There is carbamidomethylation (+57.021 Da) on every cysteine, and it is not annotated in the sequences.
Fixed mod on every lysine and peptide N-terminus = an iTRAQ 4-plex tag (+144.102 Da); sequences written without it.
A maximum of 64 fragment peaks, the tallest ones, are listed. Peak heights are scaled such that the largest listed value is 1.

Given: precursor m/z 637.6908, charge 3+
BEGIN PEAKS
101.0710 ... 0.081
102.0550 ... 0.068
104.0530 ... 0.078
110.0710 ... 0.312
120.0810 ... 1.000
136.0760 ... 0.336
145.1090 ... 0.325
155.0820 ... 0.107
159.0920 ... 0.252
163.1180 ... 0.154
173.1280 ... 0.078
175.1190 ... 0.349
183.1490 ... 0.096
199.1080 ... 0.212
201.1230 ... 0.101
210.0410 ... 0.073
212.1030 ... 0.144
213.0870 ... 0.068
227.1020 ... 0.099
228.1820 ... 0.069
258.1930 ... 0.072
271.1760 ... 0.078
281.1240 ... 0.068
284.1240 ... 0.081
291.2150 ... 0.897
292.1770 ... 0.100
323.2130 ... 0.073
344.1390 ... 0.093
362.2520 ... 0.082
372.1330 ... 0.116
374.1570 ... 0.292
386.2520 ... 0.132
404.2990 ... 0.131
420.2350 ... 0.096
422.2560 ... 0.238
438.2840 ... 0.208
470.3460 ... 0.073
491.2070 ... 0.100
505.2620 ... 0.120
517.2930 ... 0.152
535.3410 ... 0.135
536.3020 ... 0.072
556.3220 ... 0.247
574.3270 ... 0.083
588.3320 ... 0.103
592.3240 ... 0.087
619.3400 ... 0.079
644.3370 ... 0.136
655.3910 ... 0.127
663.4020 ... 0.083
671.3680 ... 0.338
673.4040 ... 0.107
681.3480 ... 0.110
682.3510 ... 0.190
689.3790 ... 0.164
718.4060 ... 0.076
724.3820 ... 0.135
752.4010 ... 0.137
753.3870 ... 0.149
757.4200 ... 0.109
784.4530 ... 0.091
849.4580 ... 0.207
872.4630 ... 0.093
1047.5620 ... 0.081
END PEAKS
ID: AAVMATLLFPGQEFK (99%)
Elemental formula: C84[13C]6H143N19[15N]2O22S
Theoretical neutral mass: 1910.0579 Da
Precursor neutral mass: 1910.051 Da
Order not fixed by the main ion series: A1-V3, L7-F9, G11-E13
Annotated peaks:
101.0710 → imm. Q
102.0550 → imm. E
104.0530 → imm. M
120.0810 → imm. F
145.1090 → tag ion
291.2150 → y1
386.2520 → b3
438.2840 → y2
517.2930 → b4
588.3320 → b5
671.3680 → b6-18
689.3790 → b6
752.4010 → y5
784.4530 → b7-18
849.4580 → y6

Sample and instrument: This one is from Mus musculus. Protease: trypsin. Data were collected on Q Exactive.